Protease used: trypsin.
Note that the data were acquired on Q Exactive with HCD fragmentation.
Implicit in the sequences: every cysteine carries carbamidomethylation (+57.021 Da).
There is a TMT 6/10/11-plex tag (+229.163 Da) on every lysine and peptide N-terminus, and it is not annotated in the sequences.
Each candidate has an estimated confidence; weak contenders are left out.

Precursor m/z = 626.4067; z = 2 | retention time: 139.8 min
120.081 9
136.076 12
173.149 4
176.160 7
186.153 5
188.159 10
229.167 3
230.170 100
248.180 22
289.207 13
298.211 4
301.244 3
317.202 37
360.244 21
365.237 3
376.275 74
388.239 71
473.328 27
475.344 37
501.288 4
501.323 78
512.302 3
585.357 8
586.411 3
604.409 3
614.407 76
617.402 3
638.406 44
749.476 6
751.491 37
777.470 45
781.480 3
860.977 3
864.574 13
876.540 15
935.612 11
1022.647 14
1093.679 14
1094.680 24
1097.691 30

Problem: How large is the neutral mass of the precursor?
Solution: 1250.799 Da; that is (m/z − 1.00728) times 2.

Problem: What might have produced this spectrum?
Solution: SAILYVK, 0.99

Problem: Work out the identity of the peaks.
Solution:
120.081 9 none
136.076 12 immonium Y
173.149 4 none
176.160 7 none
186.153 5 none
188.159 10 none
229.167 3 none
230.170 100 tag ion
248.180 22 none
289.207 13 a1
298.211 4 internal-AIL
301.244 3 none
317.202 37 b1
360.244 21 a2
365.237 3 none
376.275 74 y1
388.239 71 b2
473.328 27 a3
475.344 37 y2
501.288 4 none
501.323 78 b3
512.302 3 none
585.357 8 none
586.411 3 a4
604.409 3 none
614.407 76 b4
617.402 3 parent-H2O^2+
638.406 44 y3
749.476 6 a5
751.491 37 y4
777.470 45 b5
781.480 3 none
860.977 3 none
864.574 13 y5
876.540 15 b6
935.612 11 y6
1022.647 14 none
1093.679 14 none
1094.680 24 none
1097.691 30 none